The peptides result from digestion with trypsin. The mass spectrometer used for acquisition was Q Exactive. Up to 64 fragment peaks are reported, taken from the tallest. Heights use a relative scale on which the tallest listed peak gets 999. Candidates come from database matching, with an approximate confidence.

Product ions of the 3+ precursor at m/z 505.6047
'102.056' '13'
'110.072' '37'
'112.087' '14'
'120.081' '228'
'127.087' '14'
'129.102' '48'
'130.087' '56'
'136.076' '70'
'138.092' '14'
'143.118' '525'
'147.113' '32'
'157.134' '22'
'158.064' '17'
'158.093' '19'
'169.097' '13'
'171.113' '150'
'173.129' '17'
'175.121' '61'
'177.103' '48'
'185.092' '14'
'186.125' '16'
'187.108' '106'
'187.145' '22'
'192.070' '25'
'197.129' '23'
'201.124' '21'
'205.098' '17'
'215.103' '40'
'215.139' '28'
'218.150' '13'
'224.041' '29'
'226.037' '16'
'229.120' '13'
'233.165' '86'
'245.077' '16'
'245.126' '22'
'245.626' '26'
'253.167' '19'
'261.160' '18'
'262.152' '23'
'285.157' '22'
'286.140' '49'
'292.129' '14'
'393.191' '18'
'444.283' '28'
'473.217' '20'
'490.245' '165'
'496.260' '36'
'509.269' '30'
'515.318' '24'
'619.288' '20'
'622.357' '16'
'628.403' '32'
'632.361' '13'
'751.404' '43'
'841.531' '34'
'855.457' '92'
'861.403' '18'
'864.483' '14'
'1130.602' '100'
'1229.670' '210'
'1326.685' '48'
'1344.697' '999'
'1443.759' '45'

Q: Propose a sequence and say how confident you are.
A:
  AVDVIREIEPMSR, probability 0.99

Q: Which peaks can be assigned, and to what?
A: y(11) 1344.697; a(2) 143.118; y(10) 1229.670; y(4) 490.245; b(2) 171.113; int(VD-CO) 187.108; y(9) 1130.602; y(1) 175.121; b(3) 286.140; y(11)-H2O 1326.685; y(12) 1443.759; int(VD) 215.103; y(4)^2 245.626; y(2) 262.152; y(2)-NH3 245.126; y(5) 619.288; y(4)-NH3 473.217; y(1)-NH3 158.093; y(3) 393.191; imm R-NH3 112.087; imm E 102.056